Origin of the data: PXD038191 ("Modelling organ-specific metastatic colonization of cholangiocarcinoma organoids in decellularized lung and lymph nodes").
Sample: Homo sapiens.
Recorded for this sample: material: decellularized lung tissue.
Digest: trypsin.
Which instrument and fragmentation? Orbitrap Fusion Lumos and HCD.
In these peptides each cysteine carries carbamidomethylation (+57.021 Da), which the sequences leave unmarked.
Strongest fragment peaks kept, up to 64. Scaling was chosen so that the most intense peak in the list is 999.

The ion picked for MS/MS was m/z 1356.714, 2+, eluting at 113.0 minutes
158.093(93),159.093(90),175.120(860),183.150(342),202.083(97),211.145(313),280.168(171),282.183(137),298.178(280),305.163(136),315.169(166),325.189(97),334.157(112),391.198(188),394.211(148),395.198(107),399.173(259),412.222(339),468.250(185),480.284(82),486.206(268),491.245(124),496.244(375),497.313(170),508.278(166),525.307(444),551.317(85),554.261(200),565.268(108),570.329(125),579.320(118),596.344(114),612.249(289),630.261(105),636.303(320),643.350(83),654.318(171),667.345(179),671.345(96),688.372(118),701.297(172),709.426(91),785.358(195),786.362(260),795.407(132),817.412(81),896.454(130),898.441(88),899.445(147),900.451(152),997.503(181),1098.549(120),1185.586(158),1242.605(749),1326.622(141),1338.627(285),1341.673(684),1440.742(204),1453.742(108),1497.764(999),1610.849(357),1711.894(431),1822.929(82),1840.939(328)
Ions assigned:
y1 +R 175.120
y3 +TD 391.198
y4 +Y 554.261
y5 +L 667.345
y6 +Q 795.407
y7 +T 896.454
y8 +T 997.503
y9 +T 1098.549
y10 +S 1185.586
y11 +G 1242.605
y12 +V 1341.673
y12 2+ 671.345
y13 +V 1440.742
y14 +G 1497.764
y15 +L 1610.849
y16 +T 1711.894
y17 +E 1840.939
b3 +ALP 282.183
b6 +LSN 596.344
b7 +L 709.426
y1-NH3 158.093
y17-H2O 1822.929
b6-NH3 579.320
internal-LP-CO 183.150
internal-SN 202.083
internal-LP 211.145
internal-PLS-H2O 280.168
internal-PLS 298.178
internal-LSN 315.169
internal-PLSN 412.222
internal-PLSNL 525.307
internal-PLSNLY 688.372
Match: ALPLSNLYETLGVVGSTTTQLYTDR
Certainty: 99%
Calculated monoisotopic mass: 2711.4018 Da
Intensity explained: 63%
Protein: Transforming growth factor-beta-induced protein ig-h3 (TGFBI, Q15582)
Species: Homo sapiens
Observed mass: 2711.413 Da
Termini: one end was not made by the enzyme
Order not fixed by the main ion series: A1-P3, L4-N6, T23-D24